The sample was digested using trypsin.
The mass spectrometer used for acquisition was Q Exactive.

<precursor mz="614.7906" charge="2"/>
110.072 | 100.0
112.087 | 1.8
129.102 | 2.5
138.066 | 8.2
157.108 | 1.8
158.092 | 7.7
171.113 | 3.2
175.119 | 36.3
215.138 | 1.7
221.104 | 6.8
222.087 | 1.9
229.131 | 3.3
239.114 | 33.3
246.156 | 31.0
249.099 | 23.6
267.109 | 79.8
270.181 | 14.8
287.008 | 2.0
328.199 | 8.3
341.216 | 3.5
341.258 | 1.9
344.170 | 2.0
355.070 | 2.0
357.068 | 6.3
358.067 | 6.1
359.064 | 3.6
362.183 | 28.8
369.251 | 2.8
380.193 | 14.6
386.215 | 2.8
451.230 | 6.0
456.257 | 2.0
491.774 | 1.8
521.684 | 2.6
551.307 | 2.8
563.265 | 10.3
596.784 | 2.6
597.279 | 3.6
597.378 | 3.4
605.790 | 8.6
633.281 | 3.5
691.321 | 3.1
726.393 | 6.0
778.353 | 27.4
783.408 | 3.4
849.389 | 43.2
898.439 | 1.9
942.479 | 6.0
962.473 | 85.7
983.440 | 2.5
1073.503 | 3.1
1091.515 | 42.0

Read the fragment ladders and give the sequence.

Neutral precursor mass: 1227.567 Da, from m/z 614.7906 at charge 2+.

Starting from water plus a proton (19.018), the y series reads from the C-terminus:
y1 175.119: +156.101 = R
y2 246.156: +71.037 = A
y(n) 563.265: +317.109 = a gap that could be M + W
y(n) 691.321: +128.056 = Q
y(n) 778.353: +87.032 = S
y(n) 849.389: +71.036 = A
y(n) 962.473: +113.084 = L/I
y(n) 1091.515: +129.042 = E
From the end of the y ladder to the whole peptide (MH+): 137.06 = H

b fragments, read from the N-terminus, starting with one proton (1.007):
b2 267.109: +266.102 = a gap that could be E + H
b3 380.193: +113.084 = L/I
b4 451.230: +71.037 = A

Result: HELASQ[317.109]AR, incomplete where a mass is shown. I and L are not distinguished.

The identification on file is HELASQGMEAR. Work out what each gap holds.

The gap of 317.109 is GME, calculated 317.105.
The peptide's calculated mass is 1227.567 Da.

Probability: 99%
What each peak is:
| m/z | ion |
|---|---|
| 110.07 | Imm-H |
| 962.47 | y9 |
| 267.11 | b2 |
| 849.39 | y8 |
| 1091.52 | y10 |
| 175.12 | y1 |
| 239.11 | a2 |
| 246.16 | y2 |
| 362.18 | b3-H2O |
| 778.35 | y7 |
| 249.10 | b2-H2O |
| 380.19 | b3 |
| 563.27 | y5 |
| 605.79 | p-H2O^2 |
| 158.09 | y1-NH3 |
| 451.23 | b4 |
| 229.13 | y2-NH3 |
| 691.32 | y6 |
| 1073.50 | y10-H2O |
| 157.11 | y1-H2O |
| 112.09 | Imm-R-NH3 |